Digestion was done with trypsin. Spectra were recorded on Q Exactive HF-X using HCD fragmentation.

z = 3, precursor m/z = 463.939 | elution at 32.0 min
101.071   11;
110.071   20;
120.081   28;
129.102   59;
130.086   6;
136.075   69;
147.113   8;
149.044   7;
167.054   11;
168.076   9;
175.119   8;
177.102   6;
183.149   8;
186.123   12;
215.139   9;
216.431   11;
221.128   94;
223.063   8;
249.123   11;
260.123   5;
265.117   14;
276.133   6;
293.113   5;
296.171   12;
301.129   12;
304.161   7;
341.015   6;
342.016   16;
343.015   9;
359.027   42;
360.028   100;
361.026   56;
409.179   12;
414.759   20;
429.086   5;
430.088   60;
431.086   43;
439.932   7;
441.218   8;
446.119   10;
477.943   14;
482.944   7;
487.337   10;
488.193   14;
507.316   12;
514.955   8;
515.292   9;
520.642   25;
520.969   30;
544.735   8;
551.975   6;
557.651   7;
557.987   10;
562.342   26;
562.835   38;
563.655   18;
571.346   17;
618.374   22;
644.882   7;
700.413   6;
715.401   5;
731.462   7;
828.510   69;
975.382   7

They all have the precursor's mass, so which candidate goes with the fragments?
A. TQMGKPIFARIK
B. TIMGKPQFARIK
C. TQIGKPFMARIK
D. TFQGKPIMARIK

D, that is, TFQGKPIMARIK. Matched b and y ion counts: 3 for A, 4 for B, 4 for C and 10 for D.

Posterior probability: 0.99
Fragment annotation: y_1+ at 147.113, y_4+ at 487.337, y_5+ at 618.374, y_6+ at 731.462, y_7+ at 828.510, y_7++ at 414.759, y_9++ at 507.316, y_10++ at 571.346, y_11++ at 644.882, b_2+ at 249.123, y_1-H2O+ at 129.102, y_1-NH3+ at 130.086, y_10-NH3++ at 562.835, a_2+ at 221.128, imm(Q) at 101.071, imm(F) at 120.081